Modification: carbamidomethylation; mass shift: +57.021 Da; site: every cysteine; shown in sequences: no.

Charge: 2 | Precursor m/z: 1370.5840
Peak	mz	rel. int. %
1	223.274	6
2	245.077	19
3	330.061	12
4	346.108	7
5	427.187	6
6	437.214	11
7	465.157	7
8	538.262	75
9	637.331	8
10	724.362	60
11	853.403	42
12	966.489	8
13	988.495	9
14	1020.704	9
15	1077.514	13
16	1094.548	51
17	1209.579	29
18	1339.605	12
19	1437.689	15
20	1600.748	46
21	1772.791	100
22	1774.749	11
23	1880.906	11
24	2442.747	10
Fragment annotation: 437.21 (y3) | 538.26 (y4) | 637.33 (y5) | 724.36 (y6) | 853.40 (y7) | 966.49 (y8) | 1094.55 (y9) | 1209.58 (y10) | 1437.69 (y12) | 1600.75 (y13) | 1772.79 (y15) | 1077.51 (y9-NH3) | 245.08 (int ED)
Interpretation: YEDESMNVGDYVEDQIESVTFDR
Conf.: leaning
Also possible: FEDESM[+15.9949]NVGDYVEDQIESVTFDR (doubtful)
The fragments do not clearly separate these candidates.

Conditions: Enzyme: trypsin.